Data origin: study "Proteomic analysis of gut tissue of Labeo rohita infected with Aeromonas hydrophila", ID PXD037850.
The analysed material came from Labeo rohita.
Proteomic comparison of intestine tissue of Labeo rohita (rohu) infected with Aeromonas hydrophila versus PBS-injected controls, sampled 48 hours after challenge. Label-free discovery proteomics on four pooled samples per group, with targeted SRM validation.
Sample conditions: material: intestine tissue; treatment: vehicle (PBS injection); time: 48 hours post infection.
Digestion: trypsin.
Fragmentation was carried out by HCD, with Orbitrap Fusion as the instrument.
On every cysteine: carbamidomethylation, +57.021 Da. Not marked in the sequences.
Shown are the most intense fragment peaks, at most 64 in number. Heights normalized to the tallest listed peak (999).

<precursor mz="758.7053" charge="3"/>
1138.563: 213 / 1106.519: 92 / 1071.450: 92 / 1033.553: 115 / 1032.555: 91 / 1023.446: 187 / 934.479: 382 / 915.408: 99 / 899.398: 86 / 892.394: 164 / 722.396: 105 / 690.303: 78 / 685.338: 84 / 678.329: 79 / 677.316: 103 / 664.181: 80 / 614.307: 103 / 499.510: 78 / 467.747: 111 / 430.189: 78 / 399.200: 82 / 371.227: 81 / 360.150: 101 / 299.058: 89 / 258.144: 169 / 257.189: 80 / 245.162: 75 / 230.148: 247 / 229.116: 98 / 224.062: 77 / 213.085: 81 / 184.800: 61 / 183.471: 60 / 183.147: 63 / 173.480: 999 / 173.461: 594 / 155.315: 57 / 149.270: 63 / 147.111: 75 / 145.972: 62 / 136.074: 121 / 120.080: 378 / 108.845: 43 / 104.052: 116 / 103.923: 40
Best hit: DKADAIYDMIGFPDFILDSK (prob. 0.90)
Calculated monoisotopic mass: 2273.0926 Da
Precursor error: +0.7 ppm
Matched intensity: 34%
Bonds covered: 8 of 19
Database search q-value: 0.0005
Marked peaks:
y1 147.111
y6 722.396
y8 934.479
y8²⁺ 467.747
y10 1138.563
b4 430.189
b6 614.307
b8 892.394
b9 1023.446
int(FPD) 360.150
imm. M 104.052
imm. F 120.080
imm. Y 136.074